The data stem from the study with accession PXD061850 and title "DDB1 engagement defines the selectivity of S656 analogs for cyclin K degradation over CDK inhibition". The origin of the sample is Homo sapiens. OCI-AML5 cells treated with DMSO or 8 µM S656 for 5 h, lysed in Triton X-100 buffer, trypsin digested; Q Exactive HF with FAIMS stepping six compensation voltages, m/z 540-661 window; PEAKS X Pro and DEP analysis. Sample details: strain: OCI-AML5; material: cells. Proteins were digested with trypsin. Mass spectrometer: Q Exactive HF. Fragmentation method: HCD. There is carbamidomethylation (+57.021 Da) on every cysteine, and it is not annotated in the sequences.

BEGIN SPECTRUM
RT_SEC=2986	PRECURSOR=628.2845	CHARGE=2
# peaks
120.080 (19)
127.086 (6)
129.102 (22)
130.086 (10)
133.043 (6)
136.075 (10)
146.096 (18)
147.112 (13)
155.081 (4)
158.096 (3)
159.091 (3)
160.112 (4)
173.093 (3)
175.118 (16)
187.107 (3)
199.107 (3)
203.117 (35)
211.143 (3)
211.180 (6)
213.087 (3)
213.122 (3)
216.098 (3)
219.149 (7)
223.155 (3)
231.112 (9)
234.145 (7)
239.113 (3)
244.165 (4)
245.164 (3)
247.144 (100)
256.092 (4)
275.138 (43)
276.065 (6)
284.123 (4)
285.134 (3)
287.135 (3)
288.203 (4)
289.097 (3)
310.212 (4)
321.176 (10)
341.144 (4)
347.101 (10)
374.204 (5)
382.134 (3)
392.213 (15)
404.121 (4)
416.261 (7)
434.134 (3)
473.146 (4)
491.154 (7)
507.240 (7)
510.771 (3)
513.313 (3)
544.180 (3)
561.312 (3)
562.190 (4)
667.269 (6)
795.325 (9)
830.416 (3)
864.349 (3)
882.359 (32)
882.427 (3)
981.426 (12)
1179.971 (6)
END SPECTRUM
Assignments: 120.080 = imm F, 129.102 = y1-H2O, 130.086 = y1-NH3, 133.043 = imm C(cam), 147.112 = y1, 187.107 = internal VS, 216.098 = internal SGA, 234.145 = y2, 247.144 = a2, 275.138 = b2, 276.065 = internal CD, 289.097 = internal GAC, 321.176 = y3, 347.101 = internal ACD, 374.204 = b3, 392.213 = y4, 404.121 = internal GACD, 434.134 = internal CDAS, 507.240 = y5, 667.269 = y6, 795.325 = y8, 864.349 = b8, 882.359 = y9, 981.426 = y10
Best match: (+26)-TFVSGACDASSK (prob. 85%) / anything else (prob. 15%)
Monoisotopic mass: 1254.5551 Da
Intensity explained: 61%
Backbone bonds with an ion: 9 of 11
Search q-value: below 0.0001
Protein's organism: Homo sapiens
Measured neutral mass: 1254.554 Da
Residues the ladder does not order: T1-F2, G5-A6